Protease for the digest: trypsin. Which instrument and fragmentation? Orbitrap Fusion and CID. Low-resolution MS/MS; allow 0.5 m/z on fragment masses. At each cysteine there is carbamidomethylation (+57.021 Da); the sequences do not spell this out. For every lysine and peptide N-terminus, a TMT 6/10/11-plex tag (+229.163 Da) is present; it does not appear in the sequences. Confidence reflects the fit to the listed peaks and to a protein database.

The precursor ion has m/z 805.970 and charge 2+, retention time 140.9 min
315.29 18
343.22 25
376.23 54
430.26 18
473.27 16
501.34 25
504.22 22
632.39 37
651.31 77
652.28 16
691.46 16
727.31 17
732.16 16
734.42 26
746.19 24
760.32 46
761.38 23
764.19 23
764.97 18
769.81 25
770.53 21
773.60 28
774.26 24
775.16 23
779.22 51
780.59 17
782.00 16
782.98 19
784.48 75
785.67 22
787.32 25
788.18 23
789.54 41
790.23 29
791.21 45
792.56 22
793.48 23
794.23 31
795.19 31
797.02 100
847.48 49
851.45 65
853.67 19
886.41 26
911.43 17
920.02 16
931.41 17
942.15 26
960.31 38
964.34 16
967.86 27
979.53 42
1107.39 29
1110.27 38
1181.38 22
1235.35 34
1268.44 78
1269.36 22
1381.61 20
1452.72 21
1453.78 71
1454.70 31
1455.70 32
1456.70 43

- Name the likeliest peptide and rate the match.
  ISAMQSIFQK (0.99)

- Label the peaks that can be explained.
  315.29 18 a1
343.22 25 b1
376.23 54 y1
430.26 18 b2
473.27 16 a3
501.34 25 b3
504.22 22 y2
632.39 37 b4
651.31 77 y3
652.28 16 y3+i
691.46 16 ?
727.31 17 ?
732.16 16 ?
734.42 26 ?
746.19 24 ?
760.32 46 b5
761.38 23 b5+i
764.19 23 y4
764.97 18 ?
769.81 25 ?
770.53 21 ?
773.60 28 ?
774.26 24 ?
775.16 23 ?
779.22 51 ?
780.59 17 ?
782.00 16 ?
782.98 19 ?
784.48 75 ?
785.67 22 ?
787.32 25 ?
788.18 23 ?
789.54 41 ?
790.23 29 ?
791.21 45 ?
792.56 22 ?
793.48 23 ?
794.23 31 ?
795.19 31 ?
797.02 100 prec-H2O²⁺
847.48 49 b6
851.45 65 y5
853.67 19 ?
886.41 26 ?
911.43 17 ?
920.02 16 ?
931.41 17 ?
942.15 26 ?
960.31 38 b7
964.34 16 ?
967.86 27 ?
979.53 42 y6
1107.39 29 b8
1110.27 38 y7
1181.38 22 y8
1235.35 34 b9
1268.44 78 y9
1269.36 22 y9+i
1381.61 20 ?
1452.72 21 ?
1453.78 71 ?
1454.70 31 ?
1455.70 32 ?
1456.70 43 ?

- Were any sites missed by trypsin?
  Count: 0.

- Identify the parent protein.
  Protein mab-21-like 4 (MAB21L4, Q08AI8), residues 429 to 438.

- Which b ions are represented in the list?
  b1, b2, b3, b4, b5, b6, b7, b8 and b9.